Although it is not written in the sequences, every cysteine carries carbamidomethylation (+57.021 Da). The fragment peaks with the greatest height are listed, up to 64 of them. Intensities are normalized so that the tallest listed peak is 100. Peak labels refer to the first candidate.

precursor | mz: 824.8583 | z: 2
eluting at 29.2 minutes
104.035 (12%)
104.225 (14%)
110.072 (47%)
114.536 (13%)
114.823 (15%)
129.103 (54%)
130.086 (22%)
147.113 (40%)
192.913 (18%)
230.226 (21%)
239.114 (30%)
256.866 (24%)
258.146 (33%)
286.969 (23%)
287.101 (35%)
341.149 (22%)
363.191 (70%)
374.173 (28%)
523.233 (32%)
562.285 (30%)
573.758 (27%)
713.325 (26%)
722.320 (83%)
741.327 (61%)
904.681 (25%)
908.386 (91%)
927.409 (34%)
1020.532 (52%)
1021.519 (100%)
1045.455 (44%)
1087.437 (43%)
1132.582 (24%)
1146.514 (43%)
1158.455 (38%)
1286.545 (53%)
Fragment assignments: 110.072 (H immonium) | 129.103 (y1-H2O+) | 130.086 (y1-NH3+) | 147.113 (y1+) | 239.114 (internal TH) | 258.146 (y2-H2O+) | 363.191 (y3+) | 374.173 (b3+) | 523.233 (y8++) | 562.285 (y5+) | 573.758 (y9++) | 713.325 (a6+) | 722.320 (y6+) | 741.327 (b6+) | 908.386 (y7+) | 927.409 (b7+) | 1045.455 (y8+) | 1087.437 (b8+) | 1146.514 (y9+) | 1158.455 (b9+) | 1286.545 (b10+)
Suggested sequence: [-17.0265]-QYVETHWCAQSEK
Confidence: 0.99
Mods: cyclisation to pyroglutamate on the N-terminus | Chemical formula: C72H101N19O24S | Calculated monoisotopic mass: 1647.6988 Da | Precursor mass error: +2.0 ppm | Intensity explained: 70% | Bond coverage: 9 of 12 | Protein match: Importin-9 (IPO9, Q96P70) | Organism: Homo sapiens

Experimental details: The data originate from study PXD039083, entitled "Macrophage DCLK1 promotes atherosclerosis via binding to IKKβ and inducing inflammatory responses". The biological source of the sample is Homo sapiens. Recorded for this sample: strain: HEK293T; material: cell lysate immunoprecipitate; genotype: Flag-DCLK1 overexpression; extract: co-immunoprecipitation. Protein cleavage by trypsin. Peptides were fragmented with HCD and the spectra were recorded on Q Exactive Plus.